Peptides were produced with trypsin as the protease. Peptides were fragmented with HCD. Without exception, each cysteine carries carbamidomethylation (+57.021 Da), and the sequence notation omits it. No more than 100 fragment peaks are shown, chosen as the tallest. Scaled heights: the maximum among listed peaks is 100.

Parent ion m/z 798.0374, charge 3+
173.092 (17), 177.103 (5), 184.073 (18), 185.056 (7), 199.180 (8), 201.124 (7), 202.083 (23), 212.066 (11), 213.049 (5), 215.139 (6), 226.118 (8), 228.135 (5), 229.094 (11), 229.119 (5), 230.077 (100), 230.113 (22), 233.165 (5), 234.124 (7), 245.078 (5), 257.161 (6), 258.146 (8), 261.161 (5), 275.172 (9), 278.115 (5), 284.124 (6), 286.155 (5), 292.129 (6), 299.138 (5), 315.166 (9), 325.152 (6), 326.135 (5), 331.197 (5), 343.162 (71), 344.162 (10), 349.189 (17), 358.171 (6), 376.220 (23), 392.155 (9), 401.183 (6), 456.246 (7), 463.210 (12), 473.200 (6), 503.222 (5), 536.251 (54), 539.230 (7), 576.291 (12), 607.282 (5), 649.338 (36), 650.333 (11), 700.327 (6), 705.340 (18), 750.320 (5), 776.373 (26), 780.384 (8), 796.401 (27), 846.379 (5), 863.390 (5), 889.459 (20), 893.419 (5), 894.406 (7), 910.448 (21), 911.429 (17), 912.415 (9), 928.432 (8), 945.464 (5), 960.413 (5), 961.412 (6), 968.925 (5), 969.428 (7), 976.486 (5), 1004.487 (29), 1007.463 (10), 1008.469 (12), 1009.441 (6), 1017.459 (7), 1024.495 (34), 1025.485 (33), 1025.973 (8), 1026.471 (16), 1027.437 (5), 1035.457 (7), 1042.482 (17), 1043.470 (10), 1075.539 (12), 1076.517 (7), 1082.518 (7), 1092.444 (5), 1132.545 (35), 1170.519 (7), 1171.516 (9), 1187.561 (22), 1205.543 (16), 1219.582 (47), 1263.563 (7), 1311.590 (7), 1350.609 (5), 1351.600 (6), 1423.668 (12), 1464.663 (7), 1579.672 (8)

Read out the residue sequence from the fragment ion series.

Neutral mass 2391.090 Da (precursor m/z 798.0374, 3+).

y-ion series, C-terminus onward, starting at 19.018 (water plus a proton):
y2 275.172: +256.154 = a gap (could be K + Q, in either order)
y3 376.220: +101.048 = T
y4 536.251: +160.031 = C(+57.02)
y5 649.338: +113.087 = L/I
y6 796.401: +147.063 = F
y7 910.448: +114.047 = N
y8 1024.495: +114.047 = N
y9 1187.561: +163.066 = Y
y10 1350.609: +163.048 = Y
y11 1464.663: +114.054 = N
y12 1579.672: +115.009 = D
Between the last y ion and the whole peptide (MH+): 812.43 = a gap that this step does not resolve

b series, N-terminal residue first, counted from a proton (1.007):
b2 230.077: +229.070 = a gap (could be D + N, in either order)
b3 343.162: +113.085 = L/I
b4 456.246: +113.084 = L/I
b? 928.432: +472.186 = a gap that this step does not resolve
b? 1042.482: +114.050 = N
b? 1205.543: +163.061 = Y

b 456.246 plus y 1579.672 differs from the neutral mass plus two protons by 357.19 = a gap that this step does not resolve

Reading, N- to C-terminus: <229.070>LL<357.19>DNYYNNFLCT<256.154> (unresolved stretches are given as masses). I and L are not distinguished.

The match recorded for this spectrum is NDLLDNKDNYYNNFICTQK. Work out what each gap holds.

229.070 Da is ND, whose residues add up to 229.070.
357.19 Da is DNK, whose residues add up to 357.165.
256.154 Da is QK, whose residues add up to 256.154.
Whole peptide: calculated 2391.080 Da, measured 2391.090.

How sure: 99%
Identified fragments:
201.124	int(DL-CO)
202.083	a2
212.066	b2-H2O
213.049	b2-NH3
229.094	int(NN)
229.119	int(DL)
230.077	b2
233.165	int(FI-CO)
257.161	y2-H2O
258.146	y2-NH3
261.161	int(FI)
275.172	y2
278.115	int(NY)
315.166	a3
325.152	b3-H2O
326.135	b3-NH3
343.162	b3
358.171	int(DNK)
376.220	y3
392.155	int(YNN)
456.246	b4
473.200	int(DNKD)
536.251	y4
539.230	int(YNNF)
649.338	y5
796.401	y6
863.390	b14-H2O++
893.419	y7-NH3
910.448	y7
911.429	y14++
928.432	b8
960.413	y15-NH3++
968.925	y15++
969.428	y15++ isotope
1007.463	y8-NH3
1008.469	y8-NH3 isotope
1024.495	y8
1025.485	y16++
1042.482	b9
1170.519	y9-NH3
1171.516	y9-NH3 isotope
1187.561	y9
1205.543	b10
1350.609	y10
1351.600	b11-NH3
1464.663	y11
1579.672	y12
Probably co-isolated: TAGFSGADLAELCQR, 2+, precursor 798.38. Ions: b2 173.092, b3 230.113, y3 463.210, y4 576.291, y5 705.340, y6 776.373, y7 889.459, y8 1004.487, y10 1132.545, y11 1219.582, y13 1423.668